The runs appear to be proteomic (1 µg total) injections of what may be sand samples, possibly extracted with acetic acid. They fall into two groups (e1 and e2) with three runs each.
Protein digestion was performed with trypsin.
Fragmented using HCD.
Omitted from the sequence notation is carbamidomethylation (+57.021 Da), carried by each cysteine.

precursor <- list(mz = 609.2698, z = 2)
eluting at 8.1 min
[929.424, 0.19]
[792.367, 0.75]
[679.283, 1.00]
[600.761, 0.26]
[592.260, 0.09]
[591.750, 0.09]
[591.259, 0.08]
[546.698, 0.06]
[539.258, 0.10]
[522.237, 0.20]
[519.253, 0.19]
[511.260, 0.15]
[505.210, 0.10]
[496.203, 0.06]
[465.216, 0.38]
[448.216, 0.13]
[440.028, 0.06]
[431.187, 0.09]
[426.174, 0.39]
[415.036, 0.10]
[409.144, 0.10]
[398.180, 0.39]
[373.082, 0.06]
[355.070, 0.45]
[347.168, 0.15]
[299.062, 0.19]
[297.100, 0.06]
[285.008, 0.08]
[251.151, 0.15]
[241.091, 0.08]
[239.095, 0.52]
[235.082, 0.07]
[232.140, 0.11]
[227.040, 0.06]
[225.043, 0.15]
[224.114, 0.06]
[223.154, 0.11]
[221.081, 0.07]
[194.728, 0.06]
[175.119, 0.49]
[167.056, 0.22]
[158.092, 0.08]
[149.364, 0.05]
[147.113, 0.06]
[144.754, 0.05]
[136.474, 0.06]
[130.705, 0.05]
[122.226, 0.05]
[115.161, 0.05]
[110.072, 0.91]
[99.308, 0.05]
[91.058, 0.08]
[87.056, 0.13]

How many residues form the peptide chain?
Number of residues: 11.

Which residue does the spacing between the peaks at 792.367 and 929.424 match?
A gap of 137.057 fits histidine (H), residue mass 137.059.

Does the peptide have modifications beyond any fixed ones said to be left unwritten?
No, nothing to report.

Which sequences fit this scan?
SSNHLCATGDR
Confidence in the match: very strong

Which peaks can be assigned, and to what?
mz,ion
175.119,y1
347.168,y3
448.216,y4
519.253,y5
679.283,y6
792.367,y7
929.424,y8
465.216,y8++
522.237,y9++
426.174,b4
539.258,b5
158.092,y1-NH3
431.187,y4-NH3
409.144,b4-NH3
398.180,a4
511.260,a5
600.761,p-NH3++
223.154,int HL-CO
251.151,int HL
87.056,N immonium
110.072,H immonium

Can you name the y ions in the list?
y1, y3, y4, y5, y6, y7, y8 and y9.

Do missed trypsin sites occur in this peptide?
The peptide contains none.

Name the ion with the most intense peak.
The ion y6 accounts for m/z 679.283: the last 6 residues (CATGDR), charge 1+.

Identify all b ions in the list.
b4 and b5.